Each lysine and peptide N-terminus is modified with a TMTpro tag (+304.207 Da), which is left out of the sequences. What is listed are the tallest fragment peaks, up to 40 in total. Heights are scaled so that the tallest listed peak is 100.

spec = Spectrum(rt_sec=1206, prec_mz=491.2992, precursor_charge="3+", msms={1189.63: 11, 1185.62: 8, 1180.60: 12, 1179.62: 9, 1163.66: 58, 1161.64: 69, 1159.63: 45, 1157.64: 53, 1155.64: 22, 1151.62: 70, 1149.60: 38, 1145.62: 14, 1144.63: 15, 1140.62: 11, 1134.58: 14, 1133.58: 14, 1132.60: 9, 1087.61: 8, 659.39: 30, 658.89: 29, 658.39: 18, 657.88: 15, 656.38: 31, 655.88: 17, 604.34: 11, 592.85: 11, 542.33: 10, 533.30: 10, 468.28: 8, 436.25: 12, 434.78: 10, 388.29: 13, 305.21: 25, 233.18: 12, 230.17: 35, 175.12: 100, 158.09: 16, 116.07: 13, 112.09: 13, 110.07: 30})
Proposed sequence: MKASGTLR (prob. 0.99)
PTMs: only the fixed ones
Chemical formula: C51[13C]14H116N14[15N]4O17S
Monoisotopic mass: 1470.8838 Da
Error: -5.4 ppm
Share of listed intensity explained: 23%
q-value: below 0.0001
Protein's organism: Homo sapiens
Measured neutral mass: 1470.876 Da
Order not fixed by the main ion series: S4-G5
What each peak is:
175.12 y_1
533.30 y_5
604.34 y_6
436.25 b_1
434.78 b_2^2+
542.33 b_5^2+
592.85 b_6^2+
158.09 y_1-NH3
112.09 immonium R-NH3
305.21 tag ion

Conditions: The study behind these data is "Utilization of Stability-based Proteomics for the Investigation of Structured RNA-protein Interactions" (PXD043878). The sample under study is from Homo sapiens. LNCaP nuclear lysates treated with RNA ligands; SPROX, TPP or triple helix pulldown; iFASP digestion, TMT 16-plex labelling, offline C18 cleanup; LC-MS/MS on Orbitrap Exploris 480. Experimental condition: strain: LNCaP; material: nuclear lysate. The proteins underwent trypsin digestion. Instrument and fragmentation method: Orbitrap Exploris 480, HCD.